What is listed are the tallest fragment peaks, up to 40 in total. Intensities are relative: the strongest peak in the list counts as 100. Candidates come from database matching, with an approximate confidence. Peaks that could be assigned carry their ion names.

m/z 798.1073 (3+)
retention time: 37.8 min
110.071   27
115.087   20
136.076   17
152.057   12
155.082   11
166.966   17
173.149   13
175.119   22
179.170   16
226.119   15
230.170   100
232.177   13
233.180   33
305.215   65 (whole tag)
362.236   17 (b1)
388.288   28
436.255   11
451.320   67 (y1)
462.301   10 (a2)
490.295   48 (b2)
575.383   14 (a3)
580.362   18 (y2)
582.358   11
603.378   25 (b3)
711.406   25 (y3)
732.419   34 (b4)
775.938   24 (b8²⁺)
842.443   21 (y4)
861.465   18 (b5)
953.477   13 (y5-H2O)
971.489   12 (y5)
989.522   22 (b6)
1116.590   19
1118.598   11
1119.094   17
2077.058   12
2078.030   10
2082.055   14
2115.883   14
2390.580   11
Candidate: [TMTpro]-GQIEEQK[TMTpro]EMMEK[TMTpro]
Confidence: 99%
Mods: a TMTpro tag on the N-terminus, a TMTpro tag on K7 and a TMTpro tag on K12
Formula: C84[13C]21H177N19[15N]6O32S2
Calculated monoisotopic mass: 2391.2960 Da
Mass error: +1.7 ppm
Bond coverage: 11 of 11
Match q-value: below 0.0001
Measured neutral mass: 2391.300 Da
Residues the ladder does not order: none

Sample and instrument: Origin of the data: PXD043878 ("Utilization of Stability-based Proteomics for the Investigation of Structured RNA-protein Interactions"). The sample was sourced from Homo sapiens. Sample conditions: strain: LNCaP; material: nuclear lysate. Protease: trypsin. Measured on Orbitrap Exploris 480 (HCD).